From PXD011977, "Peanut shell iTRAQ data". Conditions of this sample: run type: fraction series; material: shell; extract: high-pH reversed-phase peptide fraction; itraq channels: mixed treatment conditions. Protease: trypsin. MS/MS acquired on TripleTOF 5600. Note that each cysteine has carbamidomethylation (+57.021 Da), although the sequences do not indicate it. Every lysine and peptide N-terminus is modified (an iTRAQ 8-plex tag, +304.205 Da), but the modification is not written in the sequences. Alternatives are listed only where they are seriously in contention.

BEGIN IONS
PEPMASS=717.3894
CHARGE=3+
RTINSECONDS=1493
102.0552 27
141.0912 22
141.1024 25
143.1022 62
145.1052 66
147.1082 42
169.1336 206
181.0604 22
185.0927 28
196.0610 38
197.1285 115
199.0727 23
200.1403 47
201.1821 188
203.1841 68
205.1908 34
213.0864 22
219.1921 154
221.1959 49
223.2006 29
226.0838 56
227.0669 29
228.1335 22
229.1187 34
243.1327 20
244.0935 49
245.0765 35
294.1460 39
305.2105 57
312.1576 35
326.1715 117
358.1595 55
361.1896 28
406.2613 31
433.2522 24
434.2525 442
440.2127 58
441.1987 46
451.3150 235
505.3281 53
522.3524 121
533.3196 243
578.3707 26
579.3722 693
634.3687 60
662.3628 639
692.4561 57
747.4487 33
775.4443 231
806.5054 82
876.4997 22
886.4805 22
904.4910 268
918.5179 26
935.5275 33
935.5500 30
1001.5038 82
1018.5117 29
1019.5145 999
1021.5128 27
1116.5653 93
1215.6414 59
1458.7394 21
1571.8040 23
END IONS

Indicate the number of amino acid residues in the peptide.
It contains 14 residues.

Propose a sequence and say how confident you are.
EVELEDPVENIGAK
Probability correct: 99%

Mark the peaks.
102.0552 immonium E, 169.1336 internal-PV-28, 185.0927 internal-DP-28, 197.1285 internal-PV, 200.1403 internal-NI-28, 213.0864 internal-DP, 227.0669 internal-ED-18, 228.1335 internal-NI, 229.1187 internal-VE, 243.1327 internal-EL, 244.0935 internal-EN, 245.0765 internal-ED, 305.2105 tag ion, 326.1715 internal-PVE, 358.1595 internal-LED, 406.2613 a1, 434.2525 b1, 440.2127 internal-PVEN, 441.1987 internal-EDPV, 451.3150 y1, 505.3281 a2, 522.3524 y2, 533.3196 b2, 579.3722 y3, 634.3687 a3, 662.3628 b3, 692.4561 y4, 747.4487 a4, 775.4443 b4, 806.5054 y5, 886.4805 b5-18, 904.4910 b5, 918.5179 y6-17, 935.5500 y6, 1001.5038 b6-18, 1019.5145 b6, 1116.5653 b7, 1215.6414 b8, 1571.8040 b11

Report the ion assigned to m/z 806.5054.
m/z 806.5054: y5, the last 5 residues (NIGAK), charge 1+.